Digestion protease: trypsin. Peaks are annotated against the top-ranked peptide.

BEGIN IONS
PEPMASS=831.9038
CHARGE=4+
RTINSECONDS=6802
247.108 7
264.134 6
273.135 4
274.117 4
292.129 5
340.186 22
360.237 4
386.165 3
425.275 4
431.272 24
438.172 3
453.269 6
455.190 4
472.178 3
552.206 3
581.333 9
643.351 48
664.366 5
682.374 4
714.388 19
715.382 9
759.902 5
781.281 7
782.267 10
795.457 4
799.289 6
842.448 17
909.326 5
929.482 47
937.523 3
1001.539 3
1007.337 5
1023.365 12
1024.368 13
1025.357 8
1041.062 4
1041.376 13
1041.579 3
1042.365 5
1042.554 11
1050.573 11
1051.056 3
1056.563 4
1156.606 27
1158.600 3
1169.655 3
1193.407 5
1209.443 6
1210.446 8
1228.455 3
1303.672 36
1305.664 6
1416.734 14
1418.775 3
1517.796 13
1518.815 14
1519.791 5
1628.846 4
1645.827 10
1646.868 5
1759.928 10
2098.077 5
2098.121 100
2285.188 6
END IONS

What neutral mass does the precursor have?
3323.586 Da, obtained as 4 × (m/z − 1.00728).

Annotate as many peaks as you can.
264.134 [a2]; 274.117 [b2-18]; 292.129 [b2]; 340.186 [int PEL]; 360.237 [y3]; 431.272 [y4]; 453.269 [int PELL]; 455.190 [b3]; 472.178 [int NDQN]; 552.206 [b4-18]; 581.333 [int PELLQ]; 643.351 [y6]; 682.374 [int PELLQT]; 714.388 [y7]; 781.281 [b6-18]; 782.267 [b6-17]; 799.289 [b6]; 842.448 [y8]; 909.326 [b7-18]; 929.482 [y9]; 1023.365 [b8-18]; 1024.368 [b8-17]; 1041.062 [y19-17^2]; 1041.376 [b8]; 1042.554 [y10]; 1156.606 [y11]; 1209.443 [b9-18]; 1210.446 [b9-17]; 1303.672 [y12]; 1517.796 [y14]; 1628.846 [y15-17]; 2098.121 [y19]

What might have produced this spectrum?
  QYYDNDQNWPELLQTLFNLSQAPDAGKR (0.99)